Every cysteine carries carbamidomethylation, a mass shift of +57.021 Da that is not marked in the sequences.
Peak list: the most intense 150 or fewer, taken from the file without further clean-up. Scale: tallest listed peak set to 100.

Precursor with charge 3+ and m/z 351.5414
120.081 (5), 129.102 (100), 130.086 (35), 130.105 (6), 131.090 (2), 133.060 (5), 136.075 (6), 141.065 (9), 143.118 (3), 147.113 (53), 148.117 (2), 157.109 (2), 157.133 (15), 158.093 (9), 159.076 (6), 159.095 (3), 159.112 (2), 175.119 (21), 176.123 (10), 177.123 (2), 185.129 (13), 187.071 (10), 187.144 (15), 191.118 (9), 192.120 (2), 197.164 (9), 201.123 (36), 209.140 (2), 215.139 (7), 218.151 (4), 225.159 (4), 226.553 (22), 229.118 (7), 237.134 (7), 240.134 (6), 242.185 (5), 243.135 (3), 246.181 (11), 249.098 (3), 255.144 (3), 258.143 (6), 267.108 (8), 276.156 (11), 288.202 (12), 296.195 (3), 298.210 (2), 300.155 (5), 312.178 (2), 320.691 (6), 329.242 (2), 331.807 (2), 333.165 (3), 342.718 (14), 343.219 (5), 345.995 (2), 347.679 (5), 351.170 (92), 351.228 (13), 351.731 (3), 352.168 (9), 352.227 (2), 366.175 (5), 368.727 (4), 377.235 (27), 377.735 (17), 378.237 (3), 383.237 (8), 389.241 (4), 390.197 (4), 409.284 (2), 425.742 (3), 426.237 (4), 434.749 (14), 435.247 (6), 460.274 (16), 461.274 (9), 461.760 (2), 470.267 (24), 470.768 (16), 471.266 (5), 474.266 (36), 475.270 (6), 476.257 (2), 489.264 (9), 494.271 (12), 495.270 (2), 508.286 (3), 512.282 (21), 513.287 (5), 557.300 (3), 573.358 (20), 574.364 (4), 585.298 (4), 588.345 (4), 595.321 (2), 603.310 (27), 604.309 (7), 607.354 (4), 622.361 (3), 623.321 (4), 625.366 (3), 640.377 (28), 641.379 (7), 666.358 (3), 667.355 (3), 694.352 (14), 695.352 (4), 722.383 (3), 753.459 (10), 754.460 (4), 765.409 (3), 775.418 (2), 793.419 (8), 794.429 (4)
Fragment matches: y1-H2O at 129.102, y1-NH3 at 130.086, y1-H2O iso1 at 130.105, y1-NH3 iso1 at 131.090, y1 at 147.113, y1 iso1 at 148.117, a2 at 157.133, b2 at 185.129, y2 at 246.181, b3 at 300.155, y5-NH3 2+ at 312.178, y5 2+ at 320.691, EHV internal at 366.175, y6 2+ at 377.235, y6 2+ iso1 at 377.735, y6 2+ iso2 at 378.237, y3 at 383.237, y7-H2O 2+ at 425.742, y7-NH3 2+ at 426.237, y7 2+ at 434.749, y7 2+ iso1 at 435.247, y8 2+ at 470.267, y8 2+ iso1 at 470.768, y8 2+ iso2 at 471.266, y4-H2O at 494.271, y4-H2O iso1 at 495.270, LKEH internal at 508.286, y4 at 512.282, y4 iso1 at 513.287, y5-H2O at 622.361, y5 at 640.377, y5 iso1 at 641.379, y6 at 753.459, y6 iso1 at 754.460
Candidate peptides:
1. IADLKEHVK, probability 0.99
PTMs: none
Molecular formula: C47H81N13O14
Precursor mass error: -0.2 ppm
Explained intensity: 42%
From protein: Iron-sulfur cluster carrier protein (Ferpe_0461, H9UAQ7)
Residues: 13-21
Organism: Fervidobacterium pennivorans
Observed mass: 1051.602 Da
Order not shown by the fragments: none

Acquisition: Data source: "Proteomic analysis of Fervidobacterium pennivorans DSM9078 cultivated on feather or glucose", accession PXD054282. Sample from Fervidobacterium pennivorans DSM 9078. Sample conditions: strain: DSM 9078; genome: CP003260. The digest was prepared with trypsin. MS/MS acquired on Orbitrap Exploris 480.